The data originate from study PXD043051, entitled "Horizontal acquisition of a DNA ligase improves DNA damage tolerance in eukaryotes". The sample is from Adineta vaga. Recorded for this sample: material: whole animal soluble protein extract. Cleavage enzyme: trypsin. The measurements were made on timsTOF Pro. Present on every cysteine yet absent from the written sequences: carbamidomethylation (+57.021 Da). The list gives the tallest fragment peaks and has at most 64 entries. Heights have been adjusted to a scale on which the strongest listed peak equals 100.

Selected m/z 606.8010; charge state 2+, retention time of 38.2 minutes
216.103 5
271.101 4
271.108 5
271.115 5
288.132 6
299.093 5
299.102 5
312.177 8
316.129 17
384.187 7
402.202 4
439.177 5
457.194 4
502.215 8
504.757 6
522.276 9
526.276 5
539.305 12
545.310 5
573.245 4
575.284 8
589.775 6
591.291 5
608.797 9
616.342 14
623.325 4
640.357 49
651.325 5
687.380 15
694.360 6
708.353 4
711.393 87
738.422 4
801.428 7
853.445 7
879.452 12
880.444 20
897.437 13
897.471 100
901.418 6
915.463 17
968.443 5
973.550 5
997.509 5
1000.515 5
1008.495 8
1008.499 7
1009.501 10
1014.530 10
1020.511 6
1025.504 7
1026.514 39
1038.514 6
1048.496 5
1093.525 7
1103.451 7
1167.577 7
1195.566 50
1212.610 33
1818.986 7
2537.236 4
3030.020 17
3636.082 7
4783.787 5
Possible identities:
1) WEWATNIHR (prob. 99%)
PTMs: none
Formula: C56H77N17O14
Mass error: +3.2 ppm
Cleavages seen: 6 of 8
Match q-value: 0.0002
Precursor neutral mass: 1211.587 Da
Peak annotations: a2 288.132; y2 312.177; b2 316.129; b3 502.215; y8-H2O 2+ 504.757; y4-NH3 522.276; y4 539.305; b4 573.245; y5-NH3 623.325; y5 640.357; y6-NH3 694.360; y6 711.393; y7-H2O 879.452; y7-NH3 880.444; y7 897.471; b7 901.418; y8-H2O 1008.499; y8-NH3 1009.501; y8 1026.514